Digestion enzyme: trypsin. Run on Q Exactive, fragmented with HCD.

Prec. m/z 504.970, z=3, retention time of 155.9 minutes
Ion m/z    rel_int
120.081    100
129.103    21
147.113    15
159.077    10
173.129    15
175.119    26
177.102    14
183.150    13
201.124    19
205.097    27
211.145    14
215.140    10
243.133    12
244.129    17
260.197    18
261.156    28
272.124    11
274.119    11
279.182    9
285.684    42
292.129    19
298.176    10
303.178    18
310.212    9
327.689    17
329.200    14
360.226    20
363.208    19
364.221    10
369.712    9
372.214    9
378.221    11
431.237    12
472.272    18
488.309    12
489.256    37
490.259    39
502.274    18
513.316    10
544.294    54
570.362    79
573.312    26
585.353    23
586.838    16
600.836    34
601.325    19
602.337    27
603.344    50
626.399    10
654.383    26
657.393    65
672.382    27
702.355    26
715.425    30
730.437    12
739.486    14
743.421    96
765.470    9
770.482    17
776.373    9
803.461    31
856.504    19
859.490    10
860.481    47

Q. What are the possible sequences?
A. FRPALSALSPLVNK (0.99)

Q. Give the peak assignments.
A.
| m/z | ion |
|---|---|
| 120.081 | Imm-F |
| 743.421 | b7+ |
| 570.362 | y5+ |
| 657.393 | y6+ |
| 285.684 | y5++ |
| 715.425 | a7+ |
| 261.156 | y2+ |
| 672.382 | b6+ |
| 585.353 | b5+ |
| 129.103 | y1-H2O+ |
| 360.226 | y3+ |
| 201.124 | LS internal |
| 856.504 | b8+ |
| 363.208 | b7-H2O++ |
| 472.272 | b4+ |
| 770.482 | y7+ |
| 244.129 | y2-NH3+ |
| 327.689 | b6-H2O++ |
| 147.113 | y1+ |
| 173.129 | LS-CO internal |
| 211.145 | PL internal |
| 329.200 | y6++ |
| 183.150 | PL-CO internal |
| 298.176 | LSP internal |
| 159.077 | SA internal |
| 372.214 | b7++ |
| 310.212 | PLV internal |

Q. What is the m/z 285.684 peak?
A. The peak at m/z 285.684 is the ion y5++, which here means the last 5 residues (PLVNK), charge 2+.